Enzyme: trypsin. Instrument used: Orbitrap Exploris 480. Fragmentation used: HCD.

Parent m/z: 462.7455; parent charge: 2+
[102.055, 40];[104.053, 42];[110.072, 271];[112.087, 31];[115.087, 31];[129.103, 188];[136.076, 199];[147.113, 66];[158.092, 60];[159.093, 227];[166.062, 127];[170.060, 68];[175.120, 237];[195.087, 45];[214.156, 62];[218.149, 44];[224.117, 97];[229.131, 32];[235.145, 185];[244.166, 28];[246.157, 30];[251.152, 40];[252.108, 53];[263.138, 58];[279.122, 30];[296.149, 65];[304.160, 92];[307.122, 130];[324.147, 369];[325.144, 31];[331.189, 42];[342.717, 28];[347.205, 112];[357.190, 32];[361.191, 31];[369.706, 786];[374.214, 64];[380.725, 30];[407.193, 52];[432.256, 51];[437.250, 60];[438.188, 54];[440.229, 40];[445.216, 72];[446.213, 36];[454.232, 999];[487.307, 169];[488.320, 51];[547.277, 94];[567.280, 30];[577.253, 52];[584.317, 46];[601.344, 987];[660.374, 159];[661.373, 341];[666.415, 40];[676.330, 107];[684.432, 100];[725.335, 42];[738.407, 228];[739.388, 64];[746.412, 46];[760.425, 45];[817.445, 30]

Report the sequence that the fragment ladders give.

Precursor record: m/z 462.7455 | charge 2+ | neutral mass 923.476 Da.

y series read C-terminus first; origin at water plus a proton (19.018):
y1 175.120: +156.102 = R
y2 246.157: +71.037 = A
y3 374.214: +128.057 = Q
y5 601.344: +227.130 = possibly A + R, or L/I + N, or Q + V (order not shown)
y6 738.407: +137.063 = H
From the final y ion to the full peptide (MH+): 186.08 = W

b series from the N-terminal end, starting value H+ (1.007):
b2 324.147: +323.140 = possibly H + W (order not shown)
b3 438.188: +114.041 = N

b 438.188 plus y 374.214 differs from the neutral mass plus two protons by 113.09 = L/I

The spectrum matches WHNIQAR, whose calculated mass is 923.473 Da. Caveat: nothing in these steps tells L from I.

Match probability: 0.99
Interpreted peaks: prec-NH3 2+ = 454.232; y5 = 601.344; y6 2+ = 369.706; b2 = 324.147; Imm-H = 110.072; y1 = 175.120; y6 = 738.407; Imm-W = 159.093; internal-HN-CO = 224.117; a2 = 296.149; y3 = 374.214; y1-NH3 = 158.092; b3 = 438.188; internal-HN = 252.108; y5-NH3 = 584.317; y2-NH3 = 229.131; y3-NH3 = 357.190; y6-NH3 2+ = 361.191; Imm-R-NH3 = 112.087; y2 = 246.157